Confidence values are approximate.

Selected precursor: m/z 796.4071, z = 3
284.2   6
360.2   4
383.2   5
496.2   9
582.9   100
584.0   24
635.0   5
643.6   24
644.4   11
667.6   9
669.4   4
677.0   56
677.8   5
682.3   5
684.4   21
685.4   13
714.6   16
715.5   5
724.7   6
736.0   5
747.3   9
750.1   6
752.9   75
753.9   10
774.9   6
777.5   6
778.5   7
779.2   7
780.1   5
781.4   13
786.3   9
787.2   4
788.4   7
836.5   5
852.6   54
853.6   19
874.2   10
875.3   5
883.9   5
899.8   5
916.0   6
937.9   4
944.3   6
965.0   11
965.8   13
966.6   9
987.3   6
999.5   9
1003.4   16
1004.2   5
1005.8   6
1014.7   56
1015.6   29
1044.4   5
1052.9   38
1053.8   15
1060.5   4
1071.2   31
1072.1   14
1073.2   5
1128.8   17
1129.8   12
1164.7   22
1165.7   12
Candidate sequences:
* LK[Acetyl]VYAGNEHNHAAQQPQVLDI | 0.65
* [Acetyl]-LKVYAGNEHNHAAQQPQVLDI | 0.30
The fragments leave the site open.
Precursor neutral mass: 2386.199 Da
Peak identities (top candidate): b2 = 284.2; y3 = 360.2; b3 = 383.2; y12 2+ = 667.6; b18 3+ = 677.0; y6 = 684.4; b19 3+ = 714.6; y13 2+ = 736.0; b20 3+ = 752.9; b15 2+ = 852.6; b17 2+ = 965.0; y18 2+ = 1003.4; b18 2+ = 1014.7; y19 2+ = 1052.9; b19 2+ = 1071.2; b20 2+ or y20-H2O 2+ = 1128.8

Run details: Digestion: trypsin. Peptides were fragmented with CID and the spectra were recorded on LTQ Orbitrap Elite. The fragment scans are low resolution (about ±0.5 m/z).